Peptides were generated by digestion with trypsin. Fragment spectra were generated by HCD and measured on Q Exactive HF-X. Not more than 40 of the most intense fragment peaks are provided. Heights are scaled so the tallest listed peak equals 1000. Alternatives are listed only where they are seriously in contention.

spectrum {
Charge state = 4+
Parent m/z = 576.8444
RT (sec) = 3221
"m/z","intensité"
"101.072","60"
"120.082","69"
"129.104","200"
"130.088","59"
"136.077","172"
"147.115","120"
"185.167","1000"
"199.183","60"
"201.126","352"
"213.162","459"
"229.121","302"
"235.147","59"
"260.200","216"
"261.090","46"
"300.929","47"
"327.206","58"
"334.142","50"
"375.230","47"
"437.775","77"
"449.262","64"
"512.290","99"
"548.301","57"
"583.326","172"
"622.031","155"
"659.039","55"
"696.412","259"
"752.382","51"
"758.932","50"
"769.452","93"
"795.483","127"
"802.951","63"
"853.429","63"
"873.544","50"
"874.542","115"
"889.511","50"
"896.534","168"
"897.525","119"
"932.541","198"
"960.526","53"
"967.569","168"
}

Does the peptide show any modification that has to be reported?
No, nothing to report.

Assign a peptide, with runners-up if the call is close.
VIVEPTKLTDLQATVLAHDIK
Match confidence: 99%

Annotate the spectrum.
101.072 imm. Q, 129.104 y1-H2O, 130.088 y1-NH3, 147.115 y1, 185.167 a2, 201.126 int TV, 213.162 b2, 229.121 int VE, 260.200 y2, 327.206 int PTK, 375.230 y3, 512.290 y4, 583.326 y5, 622.031 y17^3, 696.412 y6, 795.483 y7, 896.534 y8, 932.541 y17^2, 967.569 y9